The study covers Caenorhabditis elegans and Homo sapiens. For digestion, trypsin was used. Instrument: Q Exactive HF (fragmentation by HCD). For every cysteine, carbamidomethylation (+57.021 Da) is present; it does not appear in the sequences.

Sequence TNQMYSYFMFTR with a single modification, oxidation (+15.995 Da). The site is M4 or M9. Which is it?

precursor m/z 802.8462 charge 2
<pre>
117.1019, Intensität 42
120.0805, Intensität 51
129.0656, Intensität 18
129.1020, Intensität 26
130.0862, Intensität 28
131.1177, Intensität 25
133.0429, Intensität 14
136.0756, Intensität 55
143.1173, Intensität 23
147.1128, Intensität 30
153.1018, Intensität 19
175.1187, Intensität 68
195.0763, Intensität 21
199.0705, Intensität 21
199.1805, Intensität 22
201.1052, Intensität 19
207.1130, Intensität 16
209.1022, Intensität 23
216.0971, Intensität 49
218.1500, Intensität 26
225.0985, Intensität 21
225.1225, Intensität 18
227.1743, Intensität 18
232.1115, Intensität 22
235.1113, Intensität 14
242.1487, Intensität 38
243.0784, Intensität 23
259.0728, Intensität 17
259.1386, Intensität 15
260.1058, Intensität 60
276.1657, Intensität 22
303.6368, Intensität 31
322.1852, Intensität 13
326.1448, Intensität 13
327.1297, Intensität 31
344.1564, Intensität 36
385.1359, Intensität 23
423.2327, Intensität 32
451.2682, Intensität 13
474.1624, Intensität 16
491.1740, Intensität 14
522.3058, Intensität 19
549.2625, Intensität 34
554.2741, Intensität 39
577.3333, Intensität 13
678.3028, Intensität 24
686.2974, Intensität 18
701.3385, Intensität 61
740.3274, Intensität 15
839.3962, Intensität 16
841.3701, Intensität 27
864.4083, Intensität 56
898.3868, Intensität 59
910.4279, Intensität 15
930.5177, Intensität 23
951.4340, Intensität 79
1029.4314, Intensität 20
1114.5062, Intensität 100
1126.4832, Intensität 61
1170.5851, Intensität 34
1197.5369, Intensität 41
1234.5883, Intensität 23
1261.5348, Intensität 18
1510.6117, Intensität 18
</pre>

The modification sits at M4, so the peptide is TNQM(+15.99)YSYFMFTR. With the modification on M4 there is a fit to y5 at 701.3385, y7 at 951.4340 and y8 at 1114.5062; with it on M9 there is not.

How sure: 0.99
Peak assignments: y1 175.12, y2 276.17, y3 423.23, y4 554.27, y5 701.34, y6 864.41, y7 951.43, y8 1114.51, y9 1261.53, b2 216.10, b3 344.16, y2-NH3 259.14, y9-CH4SO 1197.54, y10-H2O++ 686.30, b2-NH3 199.07, b3-H2O 326.14, b3-NH3 327.13, b4-NH3 474.16, Imm-F 120.08, Imm-Y 136.08